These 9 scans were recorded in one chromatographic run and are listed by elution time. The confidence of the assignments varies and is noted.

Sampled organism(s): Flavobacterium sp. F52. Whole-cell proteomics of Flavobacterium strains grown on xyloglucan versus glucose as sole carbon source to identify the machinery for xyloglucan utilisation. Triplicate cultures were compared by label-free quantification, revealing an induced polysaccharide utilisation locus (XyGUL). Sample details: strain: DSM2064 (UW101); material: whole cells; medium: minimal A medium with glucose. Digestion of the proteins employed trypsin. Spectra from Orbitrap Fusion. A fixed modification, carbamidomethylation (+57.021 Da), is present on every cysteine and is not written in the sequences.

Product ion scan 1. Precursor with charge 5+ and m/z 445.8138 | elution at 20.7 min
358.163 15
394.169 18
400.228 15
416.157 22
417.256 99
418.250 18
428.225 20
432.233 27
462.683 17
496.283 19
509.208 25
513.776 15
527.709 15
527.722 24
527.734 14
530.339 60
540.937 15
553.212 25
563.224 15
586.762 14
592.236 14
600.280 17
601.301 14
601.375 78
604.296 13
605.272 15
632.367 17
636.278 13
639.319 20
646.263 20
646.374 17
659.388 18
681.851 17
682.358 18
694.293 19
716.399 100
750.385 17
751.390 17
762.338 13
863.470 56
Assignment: YFDYHHAANDKFDAINKR, strong
Identified fragments:
358.163 15 [?]
394.169 18 [?]
400.228 15 [y3-NH3]
416.157 22 [int(DYH)]
417.256 99 [y3]
418.250 18 [?]
428.225 20 [?]
432.233 27 [y7^2]
462.683 17 [?]
496.283 19 [y8^2]
509.208 25 [?]
513.776 15 [?]
527.709 15 [?]
527.722 24 [?]
527.734 14 [?]
530.339 60 [y4]
540.937 15 [?]
553.212 25 [int(DYHH)]
563.224 15 [int(FDYH)]
586.762 14 [?]
592.236 14 [?]
600.280 17 [?]
601.301 14 [?]
601.375 78 [y5]
604.296 13 [?]
605.272 15 [?]
632.367 17 [?]
636.278 13 [?]
639.319 20 [?]
646.263 20 [?]
646.374 17 [?]
659.388 18 [?]
681.851 17 [y12^2]
682.358 18 [y12^2 iso1]
694.293 19 [?]
716.399 100 [y6]
750.385 17 [y13^2]
751.390 17 [?]
762.338 13 [?]
863.470 56 [y7]

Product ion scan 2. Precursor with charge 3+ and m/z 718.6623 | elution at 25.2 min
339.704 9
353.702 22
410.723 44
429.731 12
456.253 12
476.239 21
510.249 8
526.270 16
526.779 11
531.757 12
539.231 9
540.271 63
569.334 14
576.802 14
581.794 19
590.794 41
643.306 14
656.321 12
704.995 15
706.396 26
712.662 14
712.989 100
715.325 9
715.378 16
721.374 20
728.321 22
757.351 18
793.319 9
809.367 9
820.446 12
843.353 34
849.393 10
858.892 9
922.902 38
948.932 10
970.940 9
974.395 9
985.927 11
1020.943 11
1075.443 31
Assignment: LADRLHNMQTMDSMAEYK, very strong
Identified fragments:
339.704 9 [?]
353.702 22 [b6^2]
410.723 44 [b7^2]
429.731 12 [?]
456.253 12 [b4]
476.239 21 [b8^2]
510.249 8 [y4]
526.270 16 [?]
526.779 11 [?]
531.757 12 [b9-NH3^2]
539.231 9 [?]
540.271 63 [b9^2]
569.334 14 [b5]
576.802 14 [?]
581.794 19 [b10-H2O^2]
590.794 41 [b10^2]
643.306 14 [?]
656.321 12 [b11^2]
704.995 15 [?]
706.396 26 [b6]
712.662 14 [prec-H2O^3]
712.989 100 [prec-NH3^3]
715.325 9 [?]
715.378 16 [?]
721.374 20 [?]
728.321 22 [y6]
757.351 18 [b13^2]
793.319 9 [y13^2]
809.367 9 [?]
820.446 12 [b7]
843.353 34 [y7]
849.393 10 [b15-H2O^2]
858.892 9 [?]
922.902 38 [b16^2]
948.932 10 [?]
970.940 9 [?]
974.395 9 [y8]
985.927 11 [?]
1020.943 11 [y17^2]
1075.443 31 [y9]

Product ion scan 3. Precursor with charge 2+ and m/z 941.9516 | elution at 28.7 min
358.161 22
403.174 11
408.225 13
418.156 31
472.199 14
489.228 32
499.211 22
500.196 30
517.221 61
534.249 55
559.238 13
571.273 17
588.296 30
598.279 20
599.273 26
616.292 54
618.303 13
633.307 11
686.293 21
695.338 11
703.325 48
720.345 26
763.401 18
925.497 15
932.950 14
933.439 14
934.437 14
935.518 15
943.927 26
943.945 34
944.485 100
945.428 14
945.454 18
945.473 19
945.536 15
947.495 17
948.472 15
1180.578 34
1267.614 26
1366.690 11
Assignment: SSENVVSPSYLSVSADNK, strong
Identified fragments:
358.161 22 [?]
403.174 11 [?]
408.225 13 [?]
418.156 31 [b4]
472.199 14 [?]
489.228 32 [a5]
499.211 22 [b5-H2O]
500.196 30 [b5-NH3]
517.221 61 [b5]
534.249 55 [y5]
559.238 13 [?]
571.273 17 [?]
588.296 30 [a6]
598.279 20 [b6-H2O]
599.273 26 [b6-NH3]
616.292 54 [b6]
618.303 13 [?]
633.307 11 [?]
686.293 21 [b7-NH3]
695.338 11 [?]
703.325 48 [b7]
720.345 26 [y7]
763.401 18 [?]
925.497 15 [?]
932.950 14 [prec-H2O^2]
933.439 14 [prec-NH3^2]
934.437 14 [?]
935.518 15 [?]
943.927 26 [?]
943.945 34 [?]
944.485 100 [?]
945.428 14 [?]
945.454 18 [?]
945.473 19 [?]
945.536 15 [?]
947.495 17 [?]
948.472 15 [?]
1180.578 34 [y11]
1267.614 26 [y12]
1366.690 11 [y13]

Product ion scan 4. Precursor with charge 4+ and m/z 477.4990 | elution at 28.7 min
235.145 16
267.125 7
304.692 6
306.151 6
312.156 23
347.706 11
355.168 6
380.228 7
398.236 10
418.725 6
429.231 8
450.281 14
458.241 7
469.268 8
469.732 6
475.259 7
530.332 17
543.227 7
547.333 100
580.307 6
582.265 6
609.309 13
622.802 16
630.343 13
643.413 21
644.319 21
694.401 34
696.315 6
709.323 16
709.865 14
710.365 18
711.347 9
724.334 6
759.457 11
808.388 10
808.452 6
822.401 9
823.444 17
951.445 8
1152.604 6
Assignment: YVVQHQSEIEFPFKR, strong
Identified fragments:
235.145 16 [a2]
267.125 7 [?]
304.692 6 [?]
306.151 6 [?]
312.156 23 [?]
347.706 11 [y5^2]
355.168 6 [?]
380.228 7 [?]
398.236 10 [?]
418.725 6 [?]
429.231 8 [?]
450.281 14 [y3]
458.241 7 [?]
469.268 8 [?]
469.732 6 [?]
475.259 7 [?]
530.332 17 [?]
543.227 7 [?]
547.333 100 [y4]
580.307 6 [?]
582.265 6 [?]
609.309 13 [b5-H2O]
622.802 16 [?]
630.343 13 [?]
643.413 21 [?]
644.319 21 [?]
694.401 34 [y5]
696.315 6 [?]
709.323 16 [?]
709.865 14 [?]
710.365 18 [?]
711.347 9 [?]
724.334 6 [?]
759.457 11 [?]
808.388 10 [?]
808.452 6 [?]
822.401 9 [?]
823.444 17 [y6]
951.445 8 [?]
1152.604 6 [y9]

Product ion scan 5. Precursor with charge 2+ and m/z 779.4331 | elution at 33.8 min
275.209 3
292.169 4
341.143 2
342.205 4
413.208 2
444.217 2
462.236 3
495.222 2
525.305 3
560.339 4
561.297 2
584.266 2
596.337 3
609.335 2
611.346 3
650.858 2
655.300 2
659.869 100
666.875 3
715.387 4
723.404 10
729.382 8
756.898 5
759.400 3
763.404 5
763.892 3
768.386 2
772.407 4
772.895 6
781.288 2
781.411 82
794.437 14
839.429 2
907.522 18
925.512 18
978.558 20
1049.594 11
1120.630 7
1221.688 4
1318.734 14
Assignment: IDIYKPAPVVEWK, strong
Identified fragments:
275.209 3 [?]
292.169 4 [?]
341.143 2 [?]
342.205 4 [b3]
413.208 2 [?]
444.217 2 [y3-H2O]
462.236 3 [y3]
495.222 2 [?]
525.305 3 [?]
560.339 4 [?]
561.297 2 [y4]
584.266 2 [?]
596.337 3 [?]
609.335 2 [?]
611.346 3 [?]
650.858 2 [?]
655.300 2 [?]
659.869 100 [?]
666.875 3 [?]
715.387 4 [?]
723.404 10 [?]
729.382 8 [?]
756.898 5 [?]
759.400 3 [?]
763.404 5 [?]
763.892 3 [?]
768.386 2 [?]
772.407 4 [?]
772.895 6 [?]
781.288 2 [?]
781.411 82 [?]
794.437 14 [?]
839.429 2 [?]
907.522 18 [?]
925.512 18 [y8]
978.558 20 [?]
1049.594 11 [?]
1120.630 7 [?]
1221.688 4 [?]
1318.734 14 [?]

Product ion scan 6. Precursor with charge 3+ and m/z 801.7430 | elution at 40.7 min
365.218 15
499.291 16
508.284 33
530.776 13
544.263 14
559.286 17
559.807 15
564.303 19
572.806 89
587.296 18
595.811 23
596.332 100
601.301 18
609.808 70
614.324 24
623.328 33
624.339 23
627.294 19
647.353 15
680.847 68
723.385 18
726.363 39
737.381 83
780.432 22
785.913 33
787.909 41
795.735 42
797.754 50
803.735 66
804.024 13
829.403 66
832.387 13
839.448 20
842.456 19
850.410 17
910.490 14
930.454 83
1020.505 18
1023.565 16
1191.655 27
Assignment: KRFPNVSSVETDLTSTFEAFK, strong
Identified fragments:
365.218 15 [y3]
499.291 16 [?]
508.284 33 [b9^2]
530.776 13 [?]
544.263 14 [?]
559.286 17 [?]
559.807 15 [?]
564.303 19 [?]
572.806 89 [b10^2]
587.296 18 [?]
595.811 23 [?]
596.332 100 [?]
601.301 18 [?]
609.808 70 [?]
614.324 24 [b11-H2O^2]
623.328 33 [b11^2]
624.339 23 [?]
627.294 19 [?]
647.353 15 [?]
680.847 68 [b12^2]
723.385 18 [?]
726.363 39 [?]
737.381 83 [b13^2]
780.432 22 [?]
785.913 33 [?]
787.909 41 [b14^2]
795.735 42 [prec-H2O^3]
797.754 50 [?]
803.735 66 [?]
804.024 13 [?]
829.403 66 [y7]
832.387 13 [?]
839.448 20 [?]
842.456 19 [?]
850.410 17 [?]
910.490 14 [?]
930.454 83 [y8]
1020.505 18 [?]
1023.565 16 [?]
1191.655 27 [?]

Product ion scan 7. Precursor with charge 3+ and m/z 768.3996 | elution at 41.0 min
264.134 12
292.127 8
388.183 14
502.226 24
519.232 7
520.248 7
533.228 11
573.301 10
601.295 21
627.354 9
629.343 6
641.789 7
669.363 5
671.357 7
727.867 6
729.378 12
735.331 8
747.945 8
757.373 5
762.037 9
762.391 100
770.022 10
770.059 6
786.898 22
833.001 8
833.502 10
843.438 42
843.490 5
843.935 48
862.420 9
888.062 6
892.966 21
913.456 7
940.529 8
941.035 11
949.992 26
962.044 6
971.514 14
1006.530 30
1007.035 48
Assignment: QYLNVLDAETGKPIWEDAIK, strong
Identified fragments:
264.134 12 [a2]
292.127 8 [b2]
388.183 14 [b3-NH3]
502.226 24 [b4-NH3]
519.232 7 [?]
520.248 7 [?]
533.228 11 [?]
573.301 10 [?]
601.295 21 [b5-NH3]
627.354 9 [?]
629.343 6 [y11^2]
641.789 7 [?]
669.363 5 [?]
671.357 7 [y18^3]
727.867 6 [?]
729.378 12 [y13^2]
735.331 8 [?]
747.945 8 [?]
757.373 5 [?]
762.037 9 [?]
762.391 100 [prec-H2O^3]
770.022 10 [?]
770.059 6 [?]
786.898 22 [y14^2]
833.001 8 [?]
833.502 10 [?]
843.438 42 [y15^2]
843.490 5 [?]
843.935 48 [y15^2 iso1]
862.420 9 [?]
888.062 6 [?]
892.966 21 [y16^2]
913.456 7 [?]
940.529 8 [?]
941.035 11 [?]
949.992 26 [y17^2]
962.044 6 [?]
971.514 14 [y8]
1006.530 30 [y18^2]
1007.035 48 [y18^2 iso1]

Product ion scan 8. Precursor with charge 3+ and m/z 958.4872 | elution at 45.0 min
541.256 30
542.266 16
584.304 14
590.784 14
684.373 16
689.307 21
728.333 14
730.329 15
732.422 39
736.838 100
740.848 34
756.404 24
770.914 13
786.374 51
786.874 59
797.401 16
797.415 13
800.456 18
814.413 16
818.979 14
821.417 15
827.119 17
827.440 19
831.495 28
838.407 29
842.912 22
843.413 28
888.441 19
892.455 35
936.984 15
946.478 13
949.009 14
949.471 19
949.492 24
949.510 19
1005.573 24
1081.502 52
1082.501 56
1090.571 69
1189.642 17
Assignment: SKVDDDVLDNLEEVLVGSDVGVNTTLK, weak
Identified fragments:
541.256 30 [?]
542.266 16 [?]
584.304 14 [?]
590.784 14 [?]
684.373 16 [?]
689.307 21 [?]
728.333 14 [b13-NH3^2]
730.329 15 [?]
732.422 39 [y7]
736.838 100 [b13^2]
740.848 34 [?]
756.404 24 [?]
770.914 13 [?]
786.374 51 [b14^2]
786.874 59 [b14^2 iso1]
797.401 16 [?]
797.415 13 [?]
800.456 18 [?]
814.413 16 [?]
818.979 14 [?]
821.417 15 [?]
827.119 17 [?]
827.440 19 [?]
831.495 28 [y8]
838.407 29 [?]
842.912 22 [b15^2]
843.413 28 [b15^2 iso1]
888.441 19 [?]
892.455 35 [b16^2]
936.984 15 [?]
946.478 13 [?]
949.009 14 [?]
949.471 19 [?]
949.492 24 [?]
949.510 19 [?]
1005.573 24 [?]
1081.502 52 [?]
1082.501 56 [?]
1090.571 69 [y11]
1189.642 17 [y12]

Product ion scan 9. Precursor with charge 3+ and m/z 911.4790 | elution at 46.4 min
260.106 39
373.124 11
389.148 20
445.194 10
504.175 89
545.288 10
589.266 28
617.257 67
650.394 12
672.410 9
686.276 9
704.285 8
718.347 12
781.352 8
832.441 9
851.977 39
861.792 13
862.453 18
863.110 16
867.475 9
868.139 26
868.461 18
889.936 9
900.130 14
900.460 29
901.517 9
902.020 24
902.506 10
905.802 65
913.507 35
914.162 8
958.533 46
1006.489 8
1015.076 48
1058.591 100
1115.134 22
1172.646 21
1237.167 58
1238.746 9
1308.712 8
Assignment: MQEDISLNVANAFLQILSNKENLK, strong
Identified fragments:
260.106 39 [b2]
373.124 11 [?]
389.148 20 [b3]
445.194 10 [int(EDIS)]
504.175 89 [b4]
545.288 10 [?]
589.266 28 [a5]
617.257 67 [b5]
650.394 12 [?]
672.410 9 [?]
686.276 9 [b6-H2O]
704.285 8 [b6]
718.347 12 [?]
781.352 8 [?]
832.441 9 [?]
851.977 39 [y15^2]
861.792 13 [?]
862.453 18 [?]
863.110 16 [?]
867.475 9 [?]
868.139 26 [?]
868.461 18 [?]
889.936 9 [?]
900.130 14 [?]
900.460 29 [?]
901.517 9 [y16^2]
902.020 24 [?]
902.506 10 [?]
905.802 65 [prec-NH3^3]
913.507 35 [?]
914.162 8 [?]
958.533 46 [y17^2]
1006.489 8 [?]
1015.076 48 [y18^2]
1058.591 100 [y19^2]
1115.134 22 [y20^2]
1172.646 21 [y21^2]
1237.167 58 [y22^2]
1238.746 9 [?]
1308.712 8 [?]